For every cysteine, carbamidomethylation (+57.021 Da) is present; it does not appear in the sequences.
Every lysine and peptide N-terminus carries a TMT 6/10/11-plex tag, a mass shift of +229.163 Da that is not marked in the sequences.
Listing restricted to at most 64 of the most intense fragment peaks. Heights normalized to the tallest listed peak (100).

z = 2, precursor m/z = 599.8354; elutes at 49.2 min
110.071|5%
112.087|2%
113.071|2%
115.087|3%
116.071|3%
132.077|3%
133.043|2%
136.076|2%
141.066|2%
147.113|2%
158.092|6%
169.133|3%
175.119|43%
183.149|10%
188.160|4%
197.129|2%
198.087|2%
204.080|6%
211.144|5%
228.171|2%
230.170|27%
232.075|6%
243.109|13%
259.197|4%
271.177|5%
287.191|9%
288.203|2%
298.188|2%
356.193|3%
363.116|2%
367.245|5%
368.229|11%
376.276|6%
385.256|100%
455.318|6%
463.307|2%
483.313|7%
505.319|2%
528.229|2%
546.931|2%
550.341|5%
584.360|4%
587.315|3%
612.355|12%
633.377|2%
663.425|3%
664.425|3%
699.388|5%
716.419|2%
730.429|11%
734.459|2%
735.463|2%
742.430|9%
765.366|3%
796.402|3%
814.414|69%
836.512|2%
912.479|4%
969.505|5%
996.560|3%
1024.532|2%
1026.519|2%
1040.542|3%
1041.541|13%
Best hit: GPVESDPLR, 0.99
Mods: only the fixed ones; Theoretical neutral mass: 1197.6556 Da; Mass error: +0.5 ppm; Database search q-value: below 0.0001; Source protein: Winged helix repair factor 1 (WHR1, P49842); Organism: Homo sapiens; Observed mass: 1197.656 Da; Order not shown by the fragments: P2-V3
Peak assignments:
175.119  y1
288.203  y2
385.256  y3
587.315  y5
912.479  y8
287.191  b1
483.313  b3
612.355  b4
699.388  b5
814.414  b6
158.092  y1-NH3
271.177  y2-NH3
367.245  y3-H2O
368.229  y3-NH3
796.402  b6-H2O
259.197  a1
455.318  a3
584.360  a4
169.133  PV-CO internal
183.149  PL-CO internal
197.129  PV internal
211.144  PL internal
528.229  PVESD internal
112.087  imm R-NH3
230.170  intact tag

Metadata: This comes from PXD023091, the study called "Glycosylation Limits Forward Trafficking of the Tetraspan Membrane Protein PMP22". Source organism: Homo sapiens. Recorded for this sample: strain: HEK293; material: cell lysate; treatment: anti-myc co-immunoprecipitation (PMP22 bait); extract: anti-myc immunoprecipitate; method: TMT 6-plex, MudPIT LC-MS/MS. For digestion, trypsin was used. Fragmentation was carried out by HCD.